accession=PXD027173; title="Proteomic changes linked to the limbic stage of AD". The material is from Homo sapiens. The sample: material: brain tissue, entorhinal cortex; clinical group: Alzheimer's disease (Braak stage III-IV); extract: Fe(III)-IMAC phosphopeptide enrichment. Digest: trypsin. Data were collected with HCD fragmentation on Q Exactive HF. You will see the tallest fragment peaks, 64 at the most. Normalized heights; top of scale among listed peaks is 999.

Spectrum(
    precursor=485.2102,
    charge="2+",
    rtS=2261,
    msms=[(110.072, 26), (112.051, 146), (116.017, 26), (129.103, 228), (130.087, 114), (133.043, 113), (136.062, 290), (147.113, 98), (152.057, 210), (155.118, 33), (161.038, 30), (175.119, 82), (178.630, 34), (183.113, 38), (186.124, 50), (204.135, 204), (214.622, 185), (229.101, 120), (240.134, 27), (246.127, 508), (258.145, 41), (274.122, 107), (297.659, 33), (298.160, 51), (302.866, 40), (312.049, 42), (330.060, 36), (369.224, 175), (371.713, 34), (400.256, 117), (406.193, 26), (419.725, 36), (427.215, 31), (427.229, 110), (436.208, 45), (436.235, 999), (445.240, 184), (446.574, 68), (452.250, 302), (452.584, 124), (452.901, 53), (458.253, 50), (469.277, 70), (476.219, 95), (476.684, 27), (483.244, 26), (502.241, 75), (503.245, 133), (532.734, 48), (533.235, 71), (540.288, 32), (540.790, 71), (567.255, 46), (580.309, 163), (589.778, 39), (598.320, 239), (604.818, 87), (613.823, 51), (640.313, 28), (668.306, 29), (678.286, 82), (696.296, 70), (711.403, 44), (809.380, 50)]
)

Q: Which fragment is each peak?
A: {"147.11": "y1", "204.14": "y2", "400.26": "y4", "567.26": "y5", "696.30": "y6", "809.38": "y7", "274.12": "b2", "129.10": "y1-18", "130.09": "y1-17", "186.12": "y2-18", "469.28": "y5-98", "598.32": "y6-98", "678.29": "y6-18", "711.40": "y7-98", "668.31": "b6-98", "133.04": "a1", "246.13": "a2"}

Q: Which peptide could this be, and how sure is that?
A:
1. C[+57.0215]LES[+79.9663]PVGK, confident, 99%

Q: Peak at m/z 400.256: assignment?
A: m/z 400.256 is assigned as y4, that is, the last 4 residues (PVGK), charge 1+.

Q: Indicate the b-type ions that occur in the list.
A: b2.